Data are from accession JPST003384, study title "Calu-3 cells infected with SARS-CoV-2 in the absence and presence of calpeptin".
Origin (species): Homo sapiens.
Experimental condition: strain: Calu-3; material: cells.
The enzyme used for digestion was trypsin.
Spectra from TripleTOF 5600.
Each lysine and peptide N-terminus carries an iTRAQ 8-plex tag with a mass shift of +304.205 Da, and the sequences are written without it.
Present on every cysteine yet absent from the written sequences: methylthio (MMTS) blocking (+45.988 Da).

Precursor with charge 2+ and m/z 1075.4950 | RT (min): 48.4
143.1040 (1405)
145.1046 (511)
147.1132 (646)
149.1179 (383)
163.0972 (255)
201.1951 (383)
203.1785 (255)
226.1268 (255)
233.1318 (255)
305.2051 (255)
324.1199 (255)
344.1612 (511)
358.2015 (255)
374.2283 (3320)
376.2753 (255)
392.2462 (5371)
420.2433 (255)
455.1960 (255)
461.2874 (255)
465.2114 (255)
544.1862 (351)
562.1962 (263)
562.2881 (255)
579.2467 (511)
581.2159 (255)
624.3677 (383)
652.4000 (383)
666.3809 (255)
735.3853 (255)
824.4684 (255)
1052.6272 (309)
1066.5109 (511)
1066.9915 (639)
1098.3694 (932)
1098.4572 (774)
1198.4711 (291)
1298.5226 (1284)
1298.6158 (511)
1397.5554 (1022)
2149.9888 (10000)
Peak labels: 324.1199 is y2; 392.2462 is b1; 562.2881 is PYTVT internal; 579.2467 is y5; 624.3677 is a3; 735.3853 is b4-H2O; 1066.5109 is p-H2O++; 1066.9915 is p-NH3++; 1298.5226 is y12; 1397.5554 is y13; 2149.9888 is p
Candidates, best first:
* SPYTVTVGQACNPSACR 90%
PTMs: only the fixed ones
Calculated monoisotopic mass: 2148.9731 Da
Precursor error: +1.1 ppm
Matched intensity: 58%
Cleavages seen: 5 of 16
Protein: Filamin-A (FLNA, P21333)
Species: Homo sapiens
Neutral mass: 2148.975 Da
Residues the ladder does not order: P2-T4, T6-N12, P13-A15, C16-R17